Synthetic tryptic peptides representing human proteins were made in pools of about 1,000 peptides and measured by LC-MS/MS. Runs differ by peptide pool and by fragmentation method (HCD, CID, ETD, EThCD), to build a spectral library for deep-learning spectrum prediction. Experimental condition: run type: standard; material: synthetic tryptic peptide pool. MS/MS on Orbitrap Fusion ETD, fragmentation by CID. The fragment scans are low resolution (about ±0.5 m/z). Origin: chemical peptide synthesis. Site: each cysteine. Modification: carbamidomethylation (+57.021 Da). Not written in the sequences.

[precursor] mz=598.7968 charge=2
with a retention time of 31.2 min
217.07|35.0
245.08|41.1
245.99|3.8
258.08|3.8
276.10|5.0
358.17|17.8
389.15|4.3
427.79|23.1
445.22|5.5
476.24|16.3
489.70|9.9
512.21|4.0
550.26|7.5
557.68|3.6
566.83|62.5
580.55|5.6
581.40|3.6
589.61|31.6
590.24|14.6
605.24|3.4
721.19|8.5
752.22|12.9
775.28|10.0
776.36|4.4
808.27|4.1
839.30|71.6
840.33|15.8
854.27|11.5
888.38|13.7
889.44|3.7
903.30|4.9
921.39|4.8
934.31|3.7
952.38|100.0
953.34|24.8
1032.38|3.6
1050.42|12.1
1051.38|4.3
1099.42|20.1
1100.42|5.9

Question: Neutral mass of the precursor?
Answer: The calculation (m/z − 1.00728) × 2 returns 1195.579 Da.

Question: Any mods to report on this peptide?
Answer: Yes. Reportable: oxidation on M5.

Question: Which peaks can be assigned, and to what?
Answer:
* 217.07 = a2
* 245.08 = b2
* 258.08 = y2-H2O
* 276.10 = y2
* 358.17 = b3
* 389.15 = y3
* 445.22 = b4
* 476.24 = y4
* 550.26 = y9^2+
* 589.61 = parent-H2O^2+
* 605.24 = y5
* 721.19 = b6
* 752.22 = y6
* 808.27 = b7
* 839.30 = y7
* 840.33 = y7 isotope
* 903.30 = b8-H2O
* 921.39 = b8
* 934.31 = y8-H2O
* 952.38 = y8
* 953.34 = y8 isotope
* 1032.38 = b9-H2O
* 1050.42 = b9
* 1051.38 = b9 isotope
* 1099.42 = y9
* 1100.42 = y9 isotope

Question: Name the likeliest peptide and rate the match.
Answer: PFLSM[Oxidation]ESIEK, 0.99